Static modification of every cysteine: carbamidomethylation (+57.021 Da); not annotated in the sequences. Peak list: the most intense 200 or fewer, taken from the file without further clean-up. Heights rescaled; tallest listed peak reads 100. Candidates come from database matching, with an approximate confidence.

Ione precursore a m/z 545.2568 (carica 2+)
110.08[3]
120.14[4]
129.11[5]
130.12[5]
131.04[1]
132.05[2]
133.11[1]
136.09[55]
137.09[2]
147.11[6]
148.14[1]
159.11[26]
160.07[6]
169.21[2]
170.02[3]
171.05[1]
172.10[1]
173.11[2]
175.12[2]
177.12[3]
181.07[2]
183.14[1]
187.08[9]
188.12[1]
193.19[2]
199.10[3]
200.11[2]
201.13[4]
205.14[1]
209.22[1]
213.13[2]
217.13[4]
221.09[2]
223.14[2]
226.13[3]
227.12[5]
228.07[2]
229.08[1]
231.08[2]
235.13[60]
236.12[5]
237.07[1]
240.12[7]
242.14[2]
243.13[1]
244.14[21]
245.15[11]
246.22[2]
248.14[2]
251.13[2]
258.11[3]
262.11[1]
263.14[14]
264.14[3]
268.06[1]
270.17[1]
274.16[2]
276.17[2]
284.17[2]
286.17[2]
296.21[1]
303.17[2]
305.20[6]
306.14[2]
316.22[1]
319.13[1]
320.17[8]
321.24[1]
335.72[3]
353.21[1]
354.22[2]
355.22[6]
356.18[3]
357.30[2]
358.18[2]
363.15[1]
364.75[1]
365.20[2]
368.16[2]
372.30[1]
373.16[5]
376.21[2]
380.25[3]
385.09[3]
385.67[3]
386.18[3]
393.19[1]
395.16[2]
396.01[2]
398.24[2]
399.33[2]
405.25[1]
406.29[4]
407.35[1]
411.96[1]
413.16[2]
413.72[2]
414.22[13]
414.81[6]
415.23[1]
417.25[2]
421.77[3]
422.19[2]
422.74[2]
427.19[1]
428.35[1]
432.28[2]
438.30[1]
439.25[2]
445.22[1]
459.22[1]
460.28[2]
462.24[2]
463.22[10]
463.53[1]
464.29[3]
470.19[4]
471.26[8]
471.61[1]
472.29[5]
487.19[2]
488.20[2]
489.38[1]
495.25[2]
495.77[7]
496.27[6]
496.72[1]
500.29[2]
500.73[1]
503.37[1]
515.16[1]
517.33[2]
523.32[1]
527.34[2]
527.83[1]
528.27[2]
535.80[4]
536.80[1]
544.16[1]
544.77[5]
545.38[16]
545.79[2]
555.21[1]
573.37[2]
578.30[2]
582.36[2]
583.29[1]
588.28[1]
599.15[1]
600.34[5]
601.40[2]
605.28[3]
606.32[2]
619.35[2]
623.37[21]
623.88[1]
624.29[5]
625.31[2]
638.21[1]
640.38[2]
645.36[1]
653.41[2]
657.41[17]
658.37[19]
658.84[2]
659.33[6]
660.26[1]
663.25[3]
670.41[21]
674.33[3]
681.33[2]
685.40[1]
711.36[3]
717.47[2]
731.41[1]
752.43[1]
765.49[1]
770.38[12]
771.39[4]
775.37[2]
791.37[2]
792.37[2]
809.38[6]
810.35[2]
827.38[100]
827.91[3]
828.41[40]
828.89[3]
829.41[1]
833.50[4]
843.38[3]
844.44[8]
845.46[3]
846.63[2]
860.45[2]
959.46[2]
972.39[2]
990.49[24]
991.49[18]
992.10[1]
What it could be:
* VYGFCGTGTK, 0.99
Formula: C48H72N12O15S
Backbone bonds with an ion: 9 of 9
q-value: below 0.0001
Protein: Fibronectin type III domain protein (Nmar_1047, A9A3L1)
Residues: 878-887
Protein's organism: Nitrosopumilus maritimus
Fragment assignments:
ion	m/z
y1	147.11
y2	248.14
y3	305.20
y4	406.29
y5	463.22
y6	623.37
y7	770.38
y8	827.38
y8++	414.22
y9	990.49
b2	263.14
b3	320.17
y1-H2O	129.11
y1-NH3	130.12
y6-H2O	605.28
y8-H2O	809.38
a2	235.13
immonium F	120.14
immonium Y	136.09
y4 M+1	407.35
y7 M+1	771.39
y9 M+1	991.49

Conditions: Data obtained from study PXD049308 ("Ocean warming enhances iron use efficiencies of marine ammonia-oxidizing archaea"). Taxon: Nitrosopumilus maritimus SCM1. Recorded for this sample: strain: SCM1; material: whole cells; medium: trace metal clean medium with 1 mM ammonia. The proteins were cleaved with trypsin. Instrument: Orbitrap Fusion. Fragment tolerance: 0.5 m/z.